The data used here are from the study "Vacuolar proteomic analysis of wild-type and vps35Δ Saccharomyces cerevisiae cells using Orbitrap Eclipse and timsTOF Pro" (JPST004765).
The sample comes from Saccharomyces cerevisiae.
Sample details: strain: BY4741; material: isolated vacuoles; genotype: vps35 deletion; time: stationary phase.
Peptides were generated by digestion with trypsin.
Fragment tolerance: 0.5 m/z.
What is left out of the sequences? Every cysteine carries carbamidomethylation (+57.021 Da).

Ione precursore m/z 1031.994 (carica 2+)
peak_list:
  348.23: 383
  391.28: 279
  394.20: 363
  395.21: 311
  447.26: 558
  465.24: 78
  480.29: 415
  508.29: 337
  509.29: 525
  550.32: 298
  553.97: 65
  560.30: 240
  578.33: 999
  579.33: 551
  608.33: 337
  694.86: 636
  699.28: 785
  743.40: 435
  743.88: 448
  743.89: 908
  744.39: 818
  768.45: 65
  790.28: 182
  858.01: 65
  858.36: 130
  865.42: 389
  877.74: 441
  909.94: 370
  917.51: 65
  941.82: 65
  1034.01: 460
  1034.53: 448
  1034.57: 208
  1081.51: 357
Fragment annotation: 394.20 -> b3, 550.32 -> a5, 560.30 -> b5-H2O, 578.33 -> b5, 608.33 -> y6, 694.86 -> y13++, 743.40 -> y14++, 744.39 -> a7, 865.42 -> y8, 1081.51 -> y10
Best hit: TEYLAPPPLSEEQASSTDK - 90%
Theoretical neutral mass: 2061.9742 Da
Cleavages seen: 6 of 18
Protein: Protein RCR2 (RCR2, Q03446)
Protein positions: 129-147
Precursor neutral mass: 2061.973 Da